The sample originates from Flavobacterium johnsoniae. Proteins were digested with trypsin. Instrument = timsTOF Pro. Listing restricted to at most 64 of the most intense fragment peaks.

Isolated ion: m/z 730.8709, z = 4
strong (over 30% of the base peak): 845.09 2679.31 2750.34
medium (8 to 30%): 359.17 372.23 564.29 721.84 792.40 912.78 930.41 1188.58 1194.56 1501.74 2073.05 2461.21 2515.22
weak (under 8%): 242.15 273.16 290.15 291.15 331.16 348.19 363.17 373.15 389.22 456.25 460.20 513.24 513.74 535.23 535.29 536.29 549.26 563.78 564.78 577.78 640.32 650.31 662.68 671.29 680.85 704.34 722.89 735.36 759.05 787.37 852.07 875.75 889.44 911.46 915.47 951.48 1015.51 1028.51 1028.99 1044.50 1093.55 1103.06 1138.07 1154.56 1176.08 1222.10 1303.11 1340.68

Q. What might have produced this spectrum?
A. AVAFASTAESDKQLVFENPKHDYPQK, 0.99

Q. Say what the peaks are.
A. 372.23 [y3] | 535.29 [y4] | 650.31 [y5] | 787.37 [y6] | 915.47 [y7] | 563.78 [y9++] | 1501.74 [y12] | 662.68 [y16+++] | 2073.05 [y17] | 2461.21 [y21] | 2679.31 [y23] | 2750.34 [y24] | 242.15 [b3] | 389.22 [b4] | 1028.51 [y17-NH3++] | 1222.10 [y21-H2O++] | 2515.22 [y22-NH3] | 889.44 [b17-NH3++] | 331.16 [int. SDK]

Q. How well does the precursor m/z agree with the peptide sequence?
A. The expected m/z is 730.8673, making the error +4.9 ppm.

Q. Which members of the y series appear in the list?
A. y3, y4, y5, y6, y7, y9, y12, y16, y17, y21, y23 and y24.

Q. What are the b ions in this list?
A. b3 and b4.

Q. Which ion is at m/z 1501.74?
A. Ion y12 is the peak at m/z 1501.74: the last 12 residues (VFENPKHDYPQK), charge 1+.